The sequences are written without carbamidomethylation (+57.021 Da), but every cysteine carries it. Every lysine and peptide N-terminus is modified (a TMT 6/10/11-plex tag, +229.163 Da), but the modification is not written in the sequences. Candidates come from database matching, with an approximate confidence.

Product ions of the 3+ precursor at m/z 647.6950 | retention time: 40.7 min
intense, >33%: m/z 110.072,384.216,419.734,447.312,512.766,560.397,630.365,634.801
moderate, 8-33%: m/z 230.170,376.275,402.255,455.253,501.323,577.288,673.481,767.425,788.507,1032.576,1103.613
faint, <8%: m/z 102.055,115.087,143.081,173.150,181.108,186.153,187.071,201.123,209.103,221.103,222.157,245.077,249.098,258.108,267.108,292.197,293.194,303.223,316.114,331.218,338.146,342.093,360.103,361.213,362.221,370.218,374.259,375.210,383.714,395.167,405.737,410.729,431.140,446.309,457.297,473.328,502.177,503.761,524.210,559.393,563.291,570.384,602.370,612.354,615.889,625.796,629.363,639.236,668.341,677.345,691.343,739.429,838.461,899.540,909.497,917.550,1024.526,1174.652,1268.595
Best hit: TAVEHAADEDILAK - secure
Modifications: only the fixed ones; Formula: C79[13C]8H143N19[15N]2O28; Monoisotopic mass: 1940.0621 Da; Share of listed intensity explained: 93%; Bonds covered: 13 of 13; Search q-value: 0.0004; Source protein: Lipopolysaccharide-responsive and beige-like anchor protein (Lrba, A0A0G2JYR4); Protein's organism: Rattus norvegicus
Fragment annotation: [(102.055, "imm(E)"), (110.072, "imm(H)"), (115.087, "internal AA-CO"), (143.081, "internal AA"), (181.108, "internal HA-CO"), (187.071, "internal AD"), (209.103, "internal HA"), (230.170, "cleaved tag"), (245.077, "internal DE"), (249.098, "internal EH-H2O"), (258.108, "internal AAD"), (267.108, "internal EH"), (303.223, "a(1)+"), (316.114, "internal ADE"), (331.218, "b(1)+"), (338.146, "internal EHA"), (342.093, "internal DED-H2O"), (360.103, "internal DED"), (374.259, "a(2)+"), (375.210, "b(5)-H2O++"), (376.275, "y(1)+"), (384.216, "b(5)++"), (395.167, "internal HAAD"), (402.255, "b(2)+"), (410.729, "b(6)-H2O++"), (419.734, "b(6)++"), (431.140, "internal ADED"), (447.312, "y(2)+"), (455.253, "b(7)++"), (473.328, "a(3)+"), (501.323, "b(3)+"), (503.761, "b(8)-H2O++"), (512.766, "b(8)++"), (560.397, "y(3)+"), (577.288, "b(9)++"), (602.370, "a(4)+"), (612.354, "b(4)-H2O+"), (625.796, "b(10)-H2O++"), (630.365, "b(4)+"), (634.801, "b(10)++"), (673.481, "y(4)+"), (691.343, "b(11)++"), (739.429, "a(5)+"), (767.425, "b(5)+"), (788.507, "y(5)+"), (838.461, "b(6)+"), (899.540, "y(6)-H2O+"), (909.497, "b(7)+"), (917.550, "y(6)+"), (1024.526, "b(8)+"), (1032.576, "y(7)+"), (1103.613, "y(8)+"), (1174.652, "y(9)+"), (1268.595, "b(10)+")]

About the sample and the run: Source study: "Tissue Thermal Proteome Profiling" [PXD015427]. The sample under study is from Rattus norvegicus. Thermal proteome profiling is applied to tissues from animals dosed with the histone deacetylase inhibitor panobinostat, and to whole blood, to map proteome-wide thermal stability and organ-specific target and off-target engagement. Samples heated across a temperature range are multiplexed with TMT10 labels, so each run holds several temperature points. Heated tissue or blood lysates processed with modified SP3, trypsin digestion, TMT10 labelling; shotgun LC-MS/MS on Q Exactive and Orbitrap Fusion Lumos. Enzymatic digestion was performed using trypsin. Note that fragmentation was by HCD.